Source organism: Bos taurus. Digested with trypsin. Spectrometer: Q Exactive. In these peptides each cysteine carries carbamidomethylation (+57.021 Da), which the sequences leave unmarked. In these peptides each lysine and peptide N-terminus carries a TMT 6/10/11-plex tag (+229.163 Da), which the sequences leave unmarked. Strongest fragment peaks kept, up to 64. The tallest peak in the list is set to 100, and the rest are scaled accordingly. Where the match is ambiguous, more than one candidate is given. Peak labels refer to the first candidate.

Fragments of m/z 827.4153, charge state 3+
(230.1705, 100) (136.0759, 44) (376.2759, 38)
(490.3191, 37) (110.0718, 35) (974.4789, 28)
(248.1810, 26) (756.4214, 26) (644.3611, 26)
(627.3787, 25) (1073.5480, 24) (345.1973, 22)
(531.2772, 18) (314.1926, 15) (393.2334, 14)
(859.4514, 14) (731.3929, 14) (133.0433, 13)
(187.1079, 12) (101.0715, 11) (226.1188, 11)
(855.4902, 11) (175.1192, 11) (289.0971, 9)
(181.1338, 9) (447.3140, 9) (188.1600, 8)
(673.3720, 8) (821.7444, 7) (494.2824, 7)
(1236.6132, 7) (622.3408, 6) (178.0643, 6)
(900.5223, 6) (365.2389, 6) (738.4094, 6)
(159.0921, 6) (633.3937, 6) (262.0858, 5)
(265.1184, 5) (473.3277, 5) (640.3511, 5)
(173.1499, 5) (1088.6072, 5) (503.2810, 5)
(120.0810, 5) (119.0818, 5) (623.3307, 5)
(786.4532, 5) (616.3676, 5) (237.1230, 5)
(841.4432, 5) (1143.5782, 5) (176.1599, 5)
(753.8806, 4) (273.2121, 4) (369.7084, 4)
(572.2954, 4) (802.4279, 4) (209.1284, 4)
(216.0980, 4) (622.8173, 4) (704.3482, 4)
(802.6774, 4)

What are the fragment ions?
y1 at 376.2759, y2 at 490.3191, y3 at 627.3787, y3(2+) at 314.1926, y4 at 756.4214, y5 at 855.4902, y7 at 1143.5782, y7(2+) at 572.2954, y8(2+) at 622.8173, y9(2+) at 704.3482, y10(2+) at 753.8806, b1 at 345.1973, b2 at 531.2772, b3 at 644.3611, b4 at 731.3929, b5 at 859.4514, b6 at 974.4789, b7 at 1073.5480, b8 at 1236.6132, y4-H2O at 738.4094, y4-H2O(2+) at 369.7084, b5-H2O at 841.4432, a2 at 503.2810, a3 at 616.3676, prec-NH3(3+) at 821.7444, internal-SQ at 216.0980, internal-YT-CO at 237.1230, internal-TC at 262.0858, internal-YT at 265.1184, internal-CQ at 289.0971, imm Q at 101.0715, imm H at 110.0718, imm C(cam) at 133.0433, imm Y at 136.0759, imm W at 159.0921, whole tag at 230.1705

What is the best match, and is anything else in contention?
DWLSQN[Deamidated]VYTCQVEHNK
Assignment confidence: 0.99
Lower-ranked matches: none

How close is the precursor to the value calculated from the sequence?
We calculate m/z 827.4142, so the error is +1.3 ppm.

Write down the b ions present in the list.
b1, b2, b3, b4, b5, b6, b7 and b8.